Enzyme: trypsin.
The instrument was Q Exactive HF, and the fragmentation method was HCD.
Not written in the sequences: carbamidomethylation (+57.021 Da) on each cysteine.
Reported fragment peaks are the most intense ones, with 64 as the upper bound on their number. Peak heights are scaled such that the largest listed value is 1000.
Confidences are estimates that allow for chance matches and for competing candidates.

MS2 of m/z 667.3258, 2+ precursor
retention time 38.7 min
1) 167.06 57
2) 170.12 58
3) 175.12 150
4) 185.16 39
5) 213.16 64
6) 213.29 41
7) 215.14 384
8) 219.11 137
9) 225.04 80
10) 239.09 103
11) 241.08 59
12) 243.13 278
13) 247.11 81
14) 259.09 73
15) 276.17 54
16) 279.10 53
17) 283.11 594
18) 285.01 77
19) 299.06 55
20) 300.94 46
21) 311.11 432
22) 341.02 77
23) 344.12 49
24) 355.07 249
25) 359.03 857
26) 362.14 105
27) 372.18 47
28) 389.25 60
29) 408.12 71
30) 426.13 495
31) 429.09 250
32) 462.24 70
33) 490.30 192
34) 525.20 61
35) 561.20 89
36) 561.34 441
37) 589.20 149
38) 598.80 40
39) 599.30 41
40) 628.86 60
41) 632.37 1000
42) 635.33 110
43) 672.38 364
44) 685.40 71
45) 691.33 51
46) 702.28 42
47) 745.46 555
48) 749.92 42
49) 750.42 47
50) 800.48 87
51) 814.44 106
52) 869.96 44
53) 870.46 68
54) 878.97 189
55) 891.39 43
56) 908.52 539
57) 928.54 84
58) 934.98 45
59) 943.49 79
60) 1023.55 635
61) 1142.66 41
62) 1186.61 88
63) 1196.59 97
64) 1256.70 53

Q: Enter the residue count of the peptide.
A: Residue count: 10.

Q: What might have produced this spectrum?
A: M[+15.9949]YDYLAATK[+86.0368]R
Est. probability: 90%

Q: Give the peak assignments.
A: 632.37 (y5+) | 1023.55 (y8+) | 283.11 (a2+) | 745.46 (y6+) | 908.52 (y7+) | 426.13 (b3+) | 561.34 (y4+) | 311.11 (b2+) | 490.30 (y3+) | 175.12 (y1+) | 589.20 (b4+) | 635.33 (parent-CH4SO++) | 362.14 (b3-CH4SO+) | 561.20 (a4+) | 1186.61 (y9+) | 247.11 (b2-CH4SO+) | 408.12 (b3-H2O+) | 525.20 (b4-CH4SO+) | 389.25 (y2+) | 279.10 (internal-YD) | 702.28 (b5+)

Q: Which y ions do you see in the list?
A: y1, y2, y3, y4, y5, y6, y7, y8 and y9.